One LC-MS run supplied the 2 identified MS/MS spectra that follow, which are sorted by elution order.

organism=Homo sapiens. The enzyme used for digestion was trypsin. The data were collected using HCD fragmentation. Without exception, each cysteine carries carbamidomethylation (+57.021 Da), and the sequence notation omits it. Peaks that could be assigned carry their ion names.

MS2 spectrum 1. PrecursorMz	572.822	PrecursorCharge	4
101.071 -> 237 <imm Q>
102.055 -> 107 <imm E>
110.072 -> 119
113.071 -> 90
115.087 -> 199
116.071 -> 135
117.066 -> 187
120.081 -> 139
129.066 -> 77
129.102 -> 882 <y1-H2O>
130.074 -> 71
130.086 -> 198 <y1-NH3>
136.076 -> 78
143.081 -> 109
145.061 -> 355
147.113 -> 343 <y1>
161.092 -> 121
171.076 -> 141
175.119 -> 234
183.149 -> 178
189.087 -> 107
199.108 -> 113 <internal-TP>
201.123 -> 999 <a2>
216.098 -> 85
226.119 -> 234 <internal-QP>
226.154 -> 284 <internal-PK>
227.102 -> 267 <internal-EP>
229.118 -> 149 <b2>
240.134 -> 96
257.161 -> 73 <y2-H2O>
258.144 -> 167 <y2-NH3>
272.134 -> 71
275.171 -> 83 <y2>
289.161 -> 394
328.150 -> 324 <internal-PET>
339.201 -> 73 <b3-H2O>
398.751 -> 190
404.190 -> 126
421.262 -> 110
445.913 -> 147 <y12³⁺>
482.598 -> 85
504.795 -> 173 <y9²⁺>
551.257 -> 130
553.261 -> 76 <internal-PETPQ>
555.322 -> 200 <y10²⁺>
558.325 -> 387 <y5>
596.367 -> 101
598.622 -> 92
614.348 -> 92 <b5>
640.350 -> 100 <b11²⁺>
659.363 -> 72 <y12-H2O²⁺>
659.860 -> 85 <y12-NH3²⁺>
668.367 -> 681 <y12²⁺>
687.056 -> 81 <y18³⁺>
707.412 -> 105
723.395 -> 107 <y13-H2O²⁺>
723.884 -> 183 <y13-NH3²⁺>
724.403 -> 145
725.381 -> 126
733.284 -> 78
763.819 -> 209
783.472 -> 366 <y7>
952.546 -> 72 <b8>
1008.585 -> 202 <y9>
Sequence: DIKKEPIQPETPQPKPSVQK isolated at M+1 - highly likely, 90%

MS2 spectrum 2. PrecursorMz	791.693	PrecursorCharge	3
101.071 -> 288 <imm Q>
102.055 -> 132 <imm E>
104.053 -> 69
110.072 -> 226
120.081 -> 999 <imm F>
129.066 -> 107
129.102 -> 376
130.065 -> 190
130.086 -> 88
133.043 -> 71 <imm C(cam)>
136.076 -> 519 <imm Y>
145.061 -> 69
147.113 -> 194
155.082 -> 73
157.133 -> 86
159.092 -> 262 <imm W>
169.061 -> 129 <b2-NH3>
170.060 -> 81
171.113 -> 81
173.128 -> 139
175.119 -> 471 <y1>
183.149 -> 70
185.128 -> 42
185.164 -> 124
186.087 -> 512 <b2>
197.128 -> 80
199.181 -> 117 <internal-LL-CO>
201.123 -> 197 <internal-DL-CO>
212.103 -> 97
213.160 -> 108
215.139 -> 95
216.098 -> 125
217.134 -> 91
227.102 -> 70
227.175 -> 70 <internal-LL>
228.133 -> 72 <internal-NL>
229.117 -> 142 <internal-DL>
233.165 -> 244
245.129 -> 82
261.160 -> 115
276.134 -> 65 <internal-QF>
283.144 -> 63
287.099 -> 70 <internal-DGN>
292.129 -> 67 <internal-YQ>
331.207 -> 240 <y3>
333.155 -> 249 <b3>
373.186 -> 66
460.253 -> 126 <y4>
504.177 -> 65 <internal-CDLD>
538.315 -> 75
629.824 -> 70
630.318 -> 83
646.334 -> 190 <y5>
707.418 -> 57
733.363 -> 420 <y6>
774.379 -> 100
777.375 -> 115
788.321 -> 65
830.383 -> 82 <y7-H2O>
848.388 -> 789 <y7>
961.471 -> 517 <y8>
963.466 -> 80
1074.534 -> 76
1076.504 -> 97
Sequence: GQFYQCDLDGNLLDSWEGVR isolated at M+1 - highly likely, 90%